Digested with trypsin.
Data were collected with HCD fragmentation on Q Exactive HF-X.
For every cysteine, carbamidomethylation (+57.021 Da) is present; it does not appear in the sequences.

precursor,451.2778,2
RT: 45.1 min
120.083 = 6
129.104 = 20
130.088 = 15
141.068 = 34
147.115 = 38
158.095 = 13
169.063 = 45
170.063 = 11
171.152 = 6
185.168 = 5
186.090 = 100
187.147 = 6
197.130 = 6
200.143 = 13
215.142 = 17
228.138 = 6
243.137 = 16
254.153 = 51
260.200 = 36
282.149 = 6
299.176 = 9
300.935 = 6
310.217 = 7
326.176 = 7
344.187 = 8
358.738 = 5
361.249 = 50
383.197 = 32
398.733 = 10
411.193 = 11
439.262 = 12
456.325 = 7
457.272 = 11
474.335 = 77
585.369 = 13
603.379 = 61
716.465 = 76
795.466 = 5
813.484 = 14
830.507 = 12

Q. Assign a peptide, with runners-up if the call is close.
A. ANLEITLK
Match confidence: 0.99
Alternative assignments: none

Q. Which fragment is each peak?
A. 129.104 is y1-18 | 130.088 is y1-17 | 147.115 is y1 | 158.095 is a2 | 169.063 is b2-17 | 186.090 is b2 | 187.147 is internal-IT-28 | 197.130 is internal-IT-18 | 200.143 is internal-NL-28 | 215.142 is internal-IT | 228.138 is internal-NL | 243.137 is internal-LE | 260.200 is y2 | 282.149 is b3-17 | 299.176 is b3 | 326.176 is internal-EIT-18 | 344.187 is internal-EIT | 358.738 is y6^2 | 361.249 is y3 | 411.193 is b4-17 | 456.325 is y4-18 | 457.272 is internal-LEIT | 474.335 is y4 | 585.369 is y5-18 | 603.379 is y5 | 716.465 is y6 | 813.484 is y7-17 | 830.507 is y7

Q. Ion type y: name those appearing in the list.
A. y1, y2, y3, y4, y5, y6 and y7.

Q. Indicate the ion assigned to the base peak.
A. m/z 186.090 corresponds to b2, i.e. the first 2 residues (AN), charge 1+.